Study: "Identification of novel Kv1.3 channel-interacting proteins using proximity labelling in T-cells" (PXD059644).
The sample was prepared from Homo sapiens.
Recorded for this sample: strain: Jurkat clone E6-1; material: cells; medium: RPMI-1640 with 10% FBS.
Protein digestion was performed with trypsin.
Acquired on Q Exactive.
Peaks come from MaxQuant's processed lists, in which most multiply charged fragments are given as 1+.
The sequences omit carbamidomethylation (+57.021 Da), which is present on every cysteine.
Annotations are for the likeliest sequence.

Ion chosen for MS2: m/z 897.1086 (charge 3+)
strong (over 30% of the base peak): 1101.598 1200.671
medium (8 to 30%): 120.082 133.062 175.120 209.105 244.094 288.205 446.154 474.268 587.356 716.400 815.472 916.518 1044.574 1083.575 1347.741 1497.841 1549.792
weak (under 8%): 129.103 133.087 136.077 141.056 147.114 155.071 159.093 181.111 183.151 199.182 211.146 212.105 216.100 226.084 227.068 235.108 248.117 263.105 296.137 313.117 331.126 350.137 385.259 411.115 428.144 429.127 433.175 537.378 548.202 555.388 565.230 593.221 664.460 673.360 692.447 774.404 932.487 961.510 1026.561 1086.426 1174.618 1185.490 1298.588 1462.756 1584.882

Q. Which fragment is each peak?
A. 175.12: y1, 288.21: y2, 474.27: y4, 587.36: y5, 716.40: y6, 815.47: y7, 916.52: y8, 1044.57: y9, 1101.60: y10, 1200.67: y11, 1347.74: y12, 1462.76: y13, 1549.79: y14, 212.11: b3, 1026.56: y9-H2O, 216.10: int QS, 235.11: int DF-CO, 244.09: int DQ, 263.11: int DF, 313.12: int DQS-H2O, 331.13: int DQS, 350.14: int SDF, 446.15: int DQSD, 120.08: immonium F

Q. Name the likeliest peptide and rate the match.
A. GPGSLGGASGRDQSDFVGQTVELGELR - 0.99

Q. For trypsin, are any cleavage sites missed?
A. The enzyme failed to cut after R11, giving a count of 1.

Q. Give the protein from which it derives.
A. Cyclin-G-associated kinase (GAK, O14976), residues 13 to 39.

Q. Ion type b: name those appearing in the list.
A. b3.